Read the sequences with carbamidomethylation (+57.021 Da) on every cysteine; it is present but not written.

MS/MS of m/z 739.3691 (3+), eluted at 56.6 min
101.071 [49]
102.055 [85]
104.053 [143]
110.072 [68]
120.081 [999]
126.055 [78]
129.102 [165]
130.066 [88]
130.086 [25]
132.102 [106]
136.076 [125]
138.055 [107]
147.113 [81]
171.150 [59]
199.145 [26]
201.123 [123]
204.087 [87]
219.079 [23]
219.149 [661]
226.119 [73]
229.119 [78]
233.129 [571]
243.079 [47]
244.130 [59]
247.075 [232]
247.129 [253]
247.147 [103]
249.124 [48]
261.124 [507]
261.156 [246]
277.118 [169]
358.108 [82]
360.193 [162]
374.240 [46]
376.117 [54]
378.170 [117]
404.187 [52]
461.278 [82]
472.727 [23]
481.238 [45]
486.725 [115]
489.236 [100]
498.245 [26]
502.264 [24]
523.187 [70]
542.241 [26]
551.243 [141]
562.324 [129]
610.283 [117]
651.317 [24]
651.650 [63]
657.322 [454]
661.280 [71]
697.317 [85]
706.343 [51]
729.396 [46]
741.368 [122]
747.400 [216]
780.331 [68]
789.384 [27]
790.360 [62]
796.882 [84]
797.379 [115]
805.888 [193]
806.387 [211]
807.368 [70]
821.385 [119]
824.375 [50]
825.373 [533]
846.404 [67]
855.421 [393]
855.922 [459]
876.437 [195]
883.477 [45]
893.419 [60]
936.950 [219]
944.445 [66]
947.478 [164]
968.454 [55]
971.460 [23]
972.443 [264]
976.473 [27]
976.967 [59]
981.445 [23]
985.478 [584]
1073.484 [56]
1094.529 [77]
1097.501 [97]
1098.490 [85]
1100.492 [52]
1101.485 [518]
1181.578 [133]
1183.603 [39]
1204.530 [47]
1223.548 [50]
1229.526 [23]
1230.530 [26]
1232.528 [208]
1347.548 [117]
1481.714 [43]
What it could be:
1) VFPYVEGDKSFAEGQTSINK	99%
Mass error: +2.6 ppm; Explained intensity: 50%; From protein: Histone-lysine N-methyltransferase NSD3 (NSD3, Q9BZ95); Species: Homo sapiens; Neutral mass: 2215.085 Da
Ions assigned:
ion	m/z
y1	147.113
y2	261.156
y3	374.240
y5	562.324
y7	747.400
y8	876.437
y9	947.478
y11	1181.578
y14	1481.714
y14++	741.368
y15++	805.888
y16++	855.421
y17++	936.950
y18++	985.478
y18+++	657.322
y19+++	706.343
b2	247.147
y1-H2O	129.102
y1-NH3	130.086
y2-NH3	244.130
y7-H2O	729.396
y15-H2O++	796.882
y15-NH3++	797.379
y18-H2O++	976.473
y18-NH3++	976.967
a2	219.149
int(PYV)	360.193
int(PYVE)	489.236
int(PYVEGD)	661.280
Imm-Q	101.071
Imm-E	102.055
Imm-F	120.081
Imm-Y	136.076
y15++ 13C	806.387
y16++ 13C	855.922

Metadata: The sample originates from Homo sapiens. Sample conditions: extract: whole proteome; method: triplex SILAC (light/medium/heavy), basic reversed-phase fractionation, Q Exactive; silac mix: light DMSO, medium lenalidomide 1 uM, heavy lenalidomide 10 uM; fraction: 08. Proteolytic enzyme: trypsin. Method used for fragmentation: HCD.